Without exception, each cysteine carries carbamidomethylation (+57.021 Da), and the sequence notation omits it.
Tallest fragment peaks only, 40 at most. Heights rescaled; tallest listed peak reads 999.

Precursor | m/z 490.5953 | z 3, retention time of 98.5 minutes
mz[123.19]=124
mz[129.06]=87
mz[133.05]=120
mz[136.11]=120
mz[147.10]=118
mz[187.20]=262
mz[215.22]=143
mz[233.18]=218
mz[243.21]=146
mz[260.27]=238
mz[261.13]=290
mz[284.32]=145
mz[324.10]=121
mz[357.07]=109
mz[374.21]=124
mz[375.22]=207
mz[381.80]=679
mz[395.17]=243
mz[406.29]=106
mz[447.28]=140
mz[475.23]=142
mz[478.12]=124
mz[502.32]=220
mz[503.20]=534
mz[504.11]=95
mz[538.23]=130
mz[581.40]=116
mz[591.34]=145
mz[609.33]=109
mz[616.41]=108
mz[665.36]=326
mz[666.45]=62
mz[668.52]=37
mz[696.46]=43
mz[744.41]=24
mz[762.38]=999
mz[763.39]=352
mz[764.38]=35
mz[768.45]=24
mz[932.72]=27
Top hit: TLCYAVPYIEIK (99%)
Chemical formula: C69H108N14O19S
Calculated monoisotopic mass: 1468.7636 Da
Share of listed intensity explained: 61%
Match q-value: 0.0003
Neutral mass: 1468.764 Da
Stretches of unproven order: T1-L2, I9-E10
Assigned peaks:
mz[123.19]=124 (?)
mz[129.06]=87 (y1-H2O)
mz[133.05]=120 (?)
mz[136.11]=120 (imm. Y)
mz[147.10]=118 (y1)
mz[187.20]=262 (a2)
mz[215.22]=143 (b2)
mz[233.18]=218 (?)
mz[243.21]=146 (y2-NH3)
mz[260.27]=238 (y2)
mz[261.13]=290 (?)
mz[284.32]=145 (?)
mz[324.10]=121 (?)
mz[357.07]=109 (b3-H2O)
mz[374.21]=124 (?)
mz[375.22]=207 (b3)
mz[381.80]=679 (y6++)
mz[395.17]=243 (?)
mz[406.29]=106 (?)
mz[447.28]=140 (?)
mz[475.23]=142 (?)
mz[478.12]=124 (?)
mz[502.32]=220 (y4)
mz[503.20]=534 (?)
mz[504.11]=95 (?)
mz[538.23]=130 (b4)
mz[581.40]=116 (?)
mz[591.34]=145 (b5-H2O)
mz[609.33]=109 (b5)
mz[616.41]=108 (?)
mz[665.36]=326 (y5)
mz[666.45]=62 (y5 isotope)
mz[668.52]=37 (?)
mz[696.46]=43 (?)
mz[744.41]=24 (y6-H2O)
mz[762.38]=999 (y6)
mz[763.39]=352 (y6 isotope)
mz[764.38]=35 (?)
mz[768.45]=24 (?)
mz[932.72]=27 (y8)

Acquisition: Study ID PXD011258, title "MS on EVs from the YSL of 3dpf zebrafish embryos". Sample source (organism): Danio rerio. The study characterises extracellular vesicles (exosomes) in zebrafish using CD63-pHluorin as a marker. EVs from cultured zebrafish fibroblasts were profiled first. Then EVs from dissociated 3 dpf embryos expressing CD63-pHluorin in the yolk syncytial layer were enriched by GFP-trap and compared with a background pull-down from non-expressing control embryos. Sample details: material: extracellular vesicles. The enzyme used for digestion was trypsin. Spectra were recorded on LTQ Orbitrap using HCD fragmentation. MS2 resolution: low (0.5 m/z tolerance).